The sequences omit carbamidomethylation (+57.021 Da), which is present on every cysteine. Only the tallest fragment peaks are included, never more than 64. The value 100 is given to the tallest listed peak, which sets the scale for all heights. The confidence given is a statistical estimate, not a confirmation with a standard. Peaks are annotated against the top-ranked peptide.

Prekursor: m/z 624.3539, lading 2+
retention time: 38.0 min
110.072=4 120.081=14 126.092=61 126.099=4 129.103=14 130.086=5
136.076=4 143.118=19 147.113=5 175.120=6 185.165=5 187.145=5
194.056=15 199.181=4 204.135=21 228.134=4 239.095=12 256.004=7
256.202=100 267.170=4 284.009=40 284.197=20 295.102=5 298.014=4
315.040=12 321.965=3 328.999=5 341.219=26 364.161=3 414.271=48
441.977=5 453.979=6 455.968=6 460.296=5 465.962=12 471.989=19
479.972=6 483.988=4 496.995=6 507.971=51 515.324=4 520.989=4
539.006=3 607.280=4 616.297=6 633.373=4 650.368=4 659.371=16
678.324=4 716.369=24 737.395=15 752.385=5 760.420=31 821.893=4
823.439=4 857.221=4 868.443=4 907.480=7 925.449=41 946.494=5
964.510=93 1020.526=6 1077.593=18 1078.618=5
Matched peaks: 120.08: immonium F | 129.10: y1-H2O | 130.09: y1-NH3 | 143.12: a1 | 147.11: y1 | 204.14: y2 | 256.20: a2 | 267.17: b2-NH3 | 284.20: b2 | 341.22: b3 | 414.27: y4 | 515.32: y5 | 659.37: y7 | 716.37: b7-NH3 | 760.42: y8 | 907.48: y9 | 946.49: y10-H2O | 964.51: y10 | 1077.59: y11
Sequences that fit: {"(ac)-KLGFTGSTPIGK": "70%", "K(ac)LGFTGSTPIGK": "25%"}
Protein: Mitochondrial 10-formyltetrahydrofolate dehydrogenase (ALDH1L2, Q3SY69)
Measured neutral mass: 1246.693 Da

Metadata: The sample analysed here came from Homo sapiens. Proteolytic enzyme: trypsin. Fragment ions were generated by HCD.